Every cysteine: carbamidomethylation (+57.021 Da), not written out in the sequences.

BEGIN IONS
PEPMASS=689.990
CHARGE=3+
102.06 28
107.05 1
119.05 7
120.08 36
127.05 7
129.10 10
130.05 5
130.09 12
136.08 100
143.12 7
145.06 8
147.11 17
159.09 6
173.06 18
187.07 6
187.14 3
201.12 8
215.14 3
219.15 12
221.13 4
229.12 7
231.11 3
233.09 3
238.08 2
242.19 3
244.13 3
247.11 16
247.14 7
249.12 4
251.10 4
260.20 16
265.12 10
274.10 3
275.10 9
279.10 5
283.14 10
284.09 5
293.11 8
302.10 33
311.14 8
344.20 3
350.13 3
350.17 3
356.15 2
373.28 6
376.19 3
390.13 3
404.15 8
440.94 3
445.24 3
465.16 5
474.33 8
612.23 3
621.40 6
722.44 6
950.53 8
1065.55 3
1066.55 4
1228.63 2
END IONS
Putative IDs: {"DGEYFVEYDGGNTFTILK": "very high"}
Modifications: none | Share of listed intensity explained: 85% | Backbone bonds with an ion: 13 of 17 | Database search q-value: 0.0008 | Order not shown by the fragments: D1-G2, V6-E7, G10-N12
Fragment assignments: immonium E 102.06; immonium F 120.08; y1-18 129.10; y1-17 130.09; immonium Y 136.08; a2 145.06; y1 147.11; b2 173.06; int GE 187.07; y3^2 187.14; int VE-28 201.12; int TI 215.14; int FV-28 219.15; int TF-28 221.13; int VE 229.12; int TF-18 231.11; y2-18 242.19; int FV 247.14; int TF 249.12; int YD-28 251.10; y2 260.20; int EY-28 265.12; a3 274.10; int EY-18 275.10; int YD 279.10; int YF-28 283.14; b3-18 284.09; int EY 293.11; b3 302.10; int YF 311.14; int GEY 350.13; int TFT 350.17; y3 373.28; int FVE 376.19; b4 465.16; y4 474.33; b5 612.23; y5 621.40; y6 722.44; y9 950.53; y10 1065.55; y10 iso1 1066.55; y11 1228.63

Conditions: Sample organism: Rattus norvegicus. The sample: method: nanoLC-MS/MS, data-dependent acquisition, label-free. Proteolysis: trypsin.